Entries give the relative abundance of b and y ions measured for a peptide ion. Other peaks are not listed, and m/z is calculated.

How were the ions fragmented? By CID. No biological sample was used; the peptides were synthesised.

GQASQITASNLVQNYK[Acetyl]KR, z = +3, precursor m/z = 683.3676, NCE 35
* 257.124 / 3 b3
* 344.156 / 2 b4
* 472.215 / 3 b5
* 473.319 / 1 y3
* 585.299 / 5 b6
* 602.844 / 2 y9²⁺
* 646.359 / 5 y10²⁺
* 732.402 / 39 y12²⁺
* 757.384 / 1 b8
* 788.944 / 36 y13²⁺
* 844.416 / 2 b9
* 852.973 / 19 y14²⁺
* 896.489 / 47 y15²⁺
* 932.008 / 100 y16²⁺

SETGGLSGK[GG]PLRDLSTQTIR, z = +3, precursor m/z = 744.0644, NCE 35
* 217.082 / 2 b2
* 318.130 / 2 b3
* 389.251 / 2 y3
* 432.173 / 1 b5
* 514.754 / 1 b10²⁺
* 517.309 / 4 y4
* 545.257 / 6 b6
* 571.296 / 1 b11²⁺
* 601.846 / 2 y10²⁺
* 618.357 / 4 y5
* 632.289 / 4 b7
* 649.347 / 3 b12²⁺
* 650.373 / 46 y11²⁺
* 689.310 / 3 b8
* 705.389 / 11 y6
* 706.860 / 13 b13²⁺
* 763.402 / 8 b14²⁺
* 771.442 / 6 y12²⁺
* 799.952 / 55 y13²⁺
* 806.918 / 3 b15²⁺
* 818.473 / 4 y7
* 843.468 / 100 y14²⁺
* 857.442 / 2 b16²⁺
* 900.010 / 11 y15²⁺
* 921.471 / 2 b17²⁺
* 928.521 / 15 y16²⁺
* 931.448 / 8 b9
* 933.500 / 3 y8
* 957.032 / 25 y17²⁺
* 971.995 / 18 b18²⁺
* 1007.556 / 27 y18²⁺
* 1202.685 / 1 y10

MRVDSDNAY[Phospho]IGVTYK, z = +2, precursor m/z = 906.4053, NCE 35
* 288.149 / 11 b2
* 310.176 / 16 y2
* 387.217 / 5 b3
* 411.224 / 49 y3
* 502.244 / 80 b4
* 510.292 / 6 y4
* 566.710 / 6 b9²⁺
* 567.314 / 50 y5
* 589.276 / 5 b5
* 623.252 / 2 b10²⁺
* 651.763 / 2 b11²⁺
* 655.787 / 1 y11²⁺
* 680.398 / 35 y6
* 701.297 / 4 b12²⁺
* 704.303 / 100 b6
* 751.821 / 3 b13²⁺
* 762.835 / 2 y13²⁺
* 818.346 / 14 b7
* 833.353 / 3 b14²⁺
* 840.885 / 5 y14²⁺
* 889.383 / 40 b8
* 923.427 / 9 y7
* 994.465 / 11 y8
* 1108.507 / 59 y9
* 1132.413 / 40 b9
* 1223.534 / 8 y10
* 1245.497 / 35 b10
* 1302.518 / 15 b11
* 1310.566 / 49 y11
* 1401.587 / 55 b12
* 1425.593 / 11 y12
* 1502.635 / 4 b13
* 1524.662 / 12 y13
* 1665.698 / 4 b14

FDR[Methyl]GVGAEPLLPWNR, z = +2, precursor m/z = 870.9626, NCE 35
* 433.219 / 3 b3
* 475.241 / 1 y3
* 512.782 / 3 y8²⁺
* 528.777 / 1 b10²⁺
* 572.294 / 23 y4
* 585.319 / 3 b11²⁺
* 589.309 / 2 b5
* 646.331 / 1 b6
* 685.378 / 4 y5
* 717.368 / 4 b7
* 739.915 / 100 y13²⁺
* 783.907 / 1 b14²⁺
* 797.428 / 4 y14²⁺
* 798.462 / 2 y6
* 846.410 / 33 b8
* 895.515 / 51 y7
* 1024.557 / 4 y8
* 1056.547 / 5 b10
* 1095.595 / 3 y9
* 1152.616 / 17 y10
* 1169.631 / 31 b11
* 1251.684 / 5 y11
* 1266.684 / 1 b12
* 1308.706 / 17 y12
* 1452.763 / 2 b13
* 1566.806 / 7 b14

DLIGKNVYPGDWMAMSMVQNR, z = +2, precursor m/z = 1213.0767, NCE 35
* 399.224 / 2 b4
* 417.220 / 3 y3
* 516.289 / 3 y4
* 527.319 / 2 b5
* 641.362 / 4 b6
* 647.329 / 4 y5
* 734.361 / 9 y6
* 740.430 / 8 b7
* 761.834 / 1 y13²⁺
* 843.365 / 2 y14²⁺
* 846.400 / 2 b15²⁺
* 865.402 / 6 y7
* 903.493 / 18 b8
* 936.439 / 13 y8
* 955.436 / 1 b17²⁺
* 1000.546 / 2 b9
* 1013.968 / 4 y17²⁺
* 1042.479 / 14 y18²⁺
* 1057.568 / 4 b10
* 1067.479 / 8 y9
* 1068.999 / 8 b19²⁺
* 1099.021 / 6 y19²⁺
* 1155.563 / 22 y20²⁺
* 1172.595 / 38 b11
* 1253.559 / 51 y10
* 1358.674 / 2 b12
* 1368.586 / 2 y11
* 1425.607 / 5 y12
* 1489.714 / 4 b13
* 1522.660 / 100 y13
* 1560.752 / 4 b14
* 1685.723 / 37 y14
* 1691.792 / 3 b15
* 1784.792 / 11 y15
* 1898.835 / 15 y16

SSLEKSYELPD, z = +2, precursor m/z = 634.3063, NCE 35
* 231.098 / 42 y2
* 344.182 / 7 y3
* 417.198 / 2 b4
* 473.224 / 2 y4
* 490.732 / 2 y8²⁺
* 519.261 / 3 b9²⁺
* 545.293 / 3 b5
* 547.274 / 6 y9²⁺
* 567.787 / 27 b10²⁺
* 590.790 / 4 y10²⁺
* 723.320 / 2 y6
* 795.388 / 3 b7
* 851.415 / 4 y7
* 924.431 / 15 b8
* 980.457 / 2 y8
* 1037.515 / 100 b9